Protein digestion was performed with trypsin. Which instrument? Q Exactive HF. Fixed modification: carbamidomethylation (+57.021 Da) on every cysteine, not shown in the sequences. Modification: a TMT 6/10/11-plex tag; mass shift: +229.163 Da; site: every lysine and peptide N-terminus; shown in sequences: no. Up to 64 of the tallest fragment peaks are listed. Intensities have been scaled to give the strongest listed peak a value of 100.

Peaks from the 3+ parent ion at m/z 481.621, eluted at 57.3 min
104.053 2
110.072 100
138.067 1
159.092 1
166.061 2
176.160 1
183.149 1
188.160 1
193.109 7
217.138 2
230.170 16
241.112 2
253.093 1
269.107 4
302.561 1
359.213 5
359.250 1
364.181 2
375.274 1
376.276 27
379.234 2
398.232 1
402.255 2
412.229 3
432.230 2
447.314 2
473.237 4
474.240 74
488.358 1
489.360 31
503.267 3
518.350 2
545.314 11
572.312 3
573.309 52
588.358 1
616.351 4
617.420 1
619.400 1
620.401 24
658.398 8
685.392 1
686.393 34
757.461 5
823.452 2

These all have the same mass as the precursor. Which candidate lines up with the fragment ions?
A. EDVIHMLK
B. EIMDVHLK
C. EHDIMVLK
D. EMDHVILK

Result: A, EDVIHMLK. Counting the matched b and y ions gives 11 for A, 3 for B, 3 for C and 3 for D.

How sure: high, 99%
Matched peaks: 110.072 imm H, 474.240 b2, 573.309 b3, 686.393 b4, 489.360 y2, 376.276 y1, 620.401 y3, 230.170 intact tag, 545.314 a3, 658.398 a4, 359.213 b1, 757.461 y4, 269.107 internal HM, 412.229 b5++, 379.234 y4++, 104.053 imm M, 823.452 b5, 241.112 internal HM-CO, 359.250 y1-NH3